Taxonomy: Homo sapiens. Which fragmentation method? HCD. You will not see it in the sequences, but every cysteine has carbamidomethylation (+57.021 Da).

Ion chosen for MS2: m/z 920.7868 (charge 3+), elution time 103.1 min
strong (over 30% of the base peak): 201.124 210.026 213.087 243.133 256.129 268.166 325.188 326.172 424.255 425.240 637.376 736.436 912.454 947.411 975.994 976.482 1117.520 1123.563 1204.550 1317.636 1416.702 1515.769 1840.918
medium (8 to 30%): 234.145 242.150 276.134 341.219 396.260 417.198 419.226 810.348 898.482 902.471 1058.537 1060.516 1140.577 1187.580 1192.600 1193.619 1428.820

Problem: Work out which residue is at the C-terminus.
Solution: The residue is lysine (K).

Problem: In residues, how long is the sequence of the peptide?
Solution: Number of residues: 25.

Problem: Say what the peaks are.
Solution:
234.145: y2 +SK
419.226: y4 +GQ
810.348: y7 +MME
947.411: y8 +H
1117.520: y10 +GL
1204.550: y11 +S
1317.636: y12 +L
1416.702: y13 +V
1515.769: y14 +V
1840.918: y17 +PDL
1058.537: y19++ +FQ
1187.580: y21++ +EE
912.454: y17-NH3++
976.482: y18-NH3++
256.129: b3-H2O
201.124: internal SL
213.087: internal PD
243.133: internal LE
276.134: internal FQ
326.172: internal PDL
417.198: internal SSLE
425.240: internal PDLV

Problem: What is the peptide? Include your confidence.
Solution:
1. VSSLEEFQPDLVVLSGLHMMEGQSK	0.99

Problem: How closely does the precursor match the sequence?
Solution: Theoretical m/z = 920.7909, thus error = -4.5 ppm.